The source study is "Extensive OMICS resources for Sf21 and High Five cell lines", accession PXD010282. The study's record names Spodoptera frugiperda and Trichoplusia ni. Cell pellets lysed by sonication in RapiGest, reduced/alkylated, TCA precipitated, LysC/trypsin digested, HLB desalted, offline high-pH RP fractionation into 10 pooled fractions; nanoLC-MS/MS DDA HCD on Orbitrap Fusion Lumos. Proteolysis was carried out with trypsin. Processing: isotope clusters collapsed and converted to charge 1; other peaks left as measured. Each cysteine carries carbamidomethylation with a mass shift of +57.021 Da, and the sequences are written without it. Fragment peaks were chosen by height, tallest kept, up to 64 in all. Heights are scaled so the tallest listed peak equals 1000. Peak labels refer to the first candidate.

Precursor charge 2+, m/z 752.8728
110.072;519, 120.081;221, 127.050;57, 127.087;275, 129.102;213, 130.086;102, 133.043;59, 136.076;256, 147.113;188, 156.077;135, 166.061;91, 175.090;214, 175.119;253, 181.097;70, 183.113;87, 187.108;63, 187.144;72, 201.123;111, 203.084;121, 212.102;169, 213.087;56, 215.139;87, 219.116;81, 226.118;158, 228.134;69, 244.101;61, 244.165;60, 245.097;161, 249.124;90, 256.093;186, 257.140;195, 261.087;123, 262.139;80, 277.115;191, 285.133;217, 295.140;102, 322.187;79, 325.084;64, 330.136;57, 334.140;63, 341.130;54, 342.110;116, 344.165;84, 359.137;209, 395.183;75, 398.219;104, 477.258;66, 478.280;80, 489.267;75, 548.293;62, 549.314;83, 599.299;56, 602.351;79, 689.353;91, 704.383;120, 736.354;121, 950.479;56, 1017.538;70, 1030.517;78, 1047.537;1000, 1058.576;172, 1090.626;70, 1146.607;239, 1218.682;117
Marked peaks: 175.119 y1; 599.299 y4; 736.354 y5; 950.479 y7; 1047.537 y8; 1146.607 y9; 212.102 b2; 359.137 b3; 1030.517 y8-17; 295.140 b3-64; 341.130 b3-18; 342.110 b3-17; 344.165 internal PM[+15.9949]V; 398.219 internal IHF; 110.072 immonium H; 120.081 immonium F; 136.076 immonium Y
Rank 1: NPM[+15.9949]VPTIHFNYR
Estimated probability: 0.99
Calculated mass: 1503.7293 Da
Backbone bonds with an ion: 7 of 11
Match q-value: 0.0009
Stretches of unproven order: N1-P2, T6-I7, F9-Y11